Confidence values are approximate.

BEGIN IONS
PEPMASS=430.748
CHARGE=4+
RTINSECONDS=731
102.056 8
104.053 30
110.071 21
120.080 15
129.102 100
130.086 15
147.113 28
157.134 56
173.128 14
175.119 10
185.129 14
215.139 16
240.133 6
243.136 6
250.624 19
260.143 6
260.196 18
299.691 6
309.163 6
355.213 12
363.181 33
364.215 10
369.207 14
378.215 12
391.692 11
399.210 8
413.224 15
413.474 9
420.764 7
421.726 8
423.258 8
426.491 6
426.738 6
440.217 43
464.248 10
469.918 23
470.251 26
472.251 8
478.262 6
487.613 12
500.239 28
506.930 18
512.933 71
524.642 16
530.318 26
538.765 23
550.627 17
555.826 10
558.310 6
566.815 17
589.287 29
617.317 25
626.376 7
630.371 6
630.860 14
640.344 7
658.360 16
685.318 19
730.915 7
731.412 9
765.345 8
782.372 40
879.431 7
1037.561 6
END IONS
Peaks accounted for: y(1) +K at 147.113, y(2) +L at 260.196, y(7) 2+ at 423.258, y(10) 2+ +GTE at 566.815, y(10) 3+ at 378.215, y(11) 2+ +K at 630.860, y(13) 2+ +SI at 730.915, y(13) 3+ at 487.613, y(14) 3+ +K at 530.318, b(2) +MK at 260.143, b(11) 2+ at 617.317, y(1)-H2O at 129.102, y(1)-NH3 at 130.086, y(6)-NH3 2+ at 364.215, y(10)-NH3 2+ at 558.310, p-NH3 4+ at 426.491, imm. E at 102.056, imm. M at 104.053, p-NH3 4+ isotope at 426.738, y(13) 2+ isotope at 731.412
Rank 1: MKSIKGTETEKNLLK
Chance of being right: 99%
Other possibilities: none in contention
Chemical formula: C74H134N20O24S | Theoretical neutral mass: 1718.9601 Da | Intensity explained: 33% | Organism: Akkermansia muciniphila | Measured neutral mass: 1718.963 Da | Stretches of unproven order: S3-I4, G6-E8, T9-K11, N12-L13
Probable second peptide in the scan: ALEKRPFPPGQHGMR/4 at m/z 430.98, with y(1) at 175.119, b(2) at 185.129, y(3) at 363.181, y(4) at 500.239, y(6) at 685.318, y(7) at 782.372

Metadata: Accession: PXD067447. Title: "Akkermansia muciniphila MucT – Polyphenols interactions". The material is from Akkermansia muciniphila ATCC BAA-835. The sample: strain: MucT (ATCC BAA-835); material: cells; medium: basal medium; treatment: vehicle control; time: 21 h. The protease used was trypsin. Spectra from Orbitrap Exploris 480, fragmentation method HCD.